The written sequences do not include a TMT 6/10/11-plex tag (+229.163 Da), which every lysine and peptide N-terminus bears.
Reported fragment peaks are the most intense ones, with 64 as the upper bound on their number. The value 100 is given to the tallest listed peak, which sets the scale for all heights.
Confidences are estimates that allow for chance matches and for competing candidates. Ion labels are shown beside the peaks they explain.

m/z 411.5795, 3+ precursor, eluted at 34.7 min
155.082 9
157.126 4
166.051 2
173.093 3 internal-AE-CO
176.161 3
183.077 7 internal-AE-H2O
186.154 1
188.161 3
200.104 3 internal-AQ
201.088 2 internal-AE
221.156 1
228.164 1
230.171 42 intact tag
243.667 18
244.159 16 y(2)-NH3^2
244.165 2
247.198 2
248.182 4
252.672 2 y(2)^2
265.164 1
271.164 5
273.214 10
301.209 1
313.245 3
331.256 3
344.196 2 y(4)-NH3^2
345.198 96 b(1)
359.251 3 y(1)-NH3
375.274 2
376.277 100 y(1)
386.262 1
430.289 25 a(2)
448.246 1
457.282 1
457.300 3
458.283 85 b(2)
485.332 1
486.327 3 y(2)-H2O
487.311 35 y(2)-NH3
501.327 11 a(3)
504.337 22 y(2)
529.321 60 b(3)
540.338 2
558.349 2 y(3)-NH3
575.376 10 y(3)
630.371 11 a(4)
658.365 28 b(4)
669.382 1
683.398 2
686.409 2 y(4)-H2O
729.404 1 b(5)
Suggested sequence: DLAEAQK
Conf.: 99%
PTMs: only the fixed ones | Formula: C48[13C]8H95N11[15N]2O17 | Precursor mass error: -0.9 ppm | Bonds covered: 6 of 6 | Taxon: Drosophila melanogaster | Measured neutral mass: 1231.717 Da | Order not shown by the fragments: none

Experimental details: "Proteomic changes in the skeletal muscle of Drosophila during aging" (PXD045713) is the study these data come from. Species: Drosophila melanogaster. Experimental condition: run type: fraction series; strain: w1118; material: thorax (skeletal muscle), male; mixed conditions: age 1 week and 8 weeks; fraction: 7. Digestion enzyme: trypsin. Measured on Orbitrap Fusion (HCD).